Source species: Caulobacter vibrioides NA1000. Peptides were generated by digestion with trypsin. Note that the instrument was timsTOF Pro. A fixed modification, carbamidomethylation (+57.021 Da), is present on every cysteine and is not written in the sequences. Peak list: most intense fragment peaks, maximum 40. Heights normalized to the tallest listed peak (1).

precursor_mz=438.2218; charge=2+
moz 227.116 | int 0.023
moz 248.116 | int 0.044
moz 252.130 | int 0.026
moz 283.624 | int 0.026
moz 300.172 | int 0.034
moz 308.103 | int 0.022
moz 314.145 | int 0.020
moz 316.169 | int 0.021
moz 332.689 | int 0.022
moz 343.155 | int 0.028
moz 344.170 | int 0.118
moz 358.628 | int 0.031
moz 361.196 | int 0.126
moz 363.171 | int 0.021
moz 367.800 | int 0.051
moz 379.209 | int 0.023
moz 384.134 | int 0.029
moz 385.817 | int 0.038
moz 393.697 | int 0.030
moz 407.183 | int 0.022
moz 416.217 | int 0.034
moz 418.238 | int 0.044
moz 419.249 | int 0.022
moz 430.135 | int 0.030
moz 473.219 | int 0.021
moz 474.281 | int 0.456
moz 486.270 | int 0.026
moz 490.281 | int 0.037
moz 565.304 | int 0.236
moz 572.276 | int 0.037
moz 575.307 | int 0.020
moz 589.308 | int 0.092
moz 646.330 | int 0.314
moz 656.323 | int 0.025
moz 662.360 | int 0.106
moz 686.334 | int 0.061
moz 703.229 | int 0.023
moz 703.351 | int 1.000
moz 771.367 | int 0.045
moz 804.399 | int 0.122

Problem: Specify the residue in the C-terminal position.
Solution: Arginine (R).

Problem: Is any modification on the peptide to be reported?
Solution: Negative.

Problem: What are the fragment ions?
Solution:
mz,ion
300.172,int. LW
344.170,y2-NH3
361.196,y2
393.697,y7-H2O++
474.281,y3
572.276,y4-NH3
589.308,y4
646.330,y5
703.351,y6
804.399,y7

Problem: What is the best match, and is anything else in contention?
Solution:
#1 ATGGDLWR 99%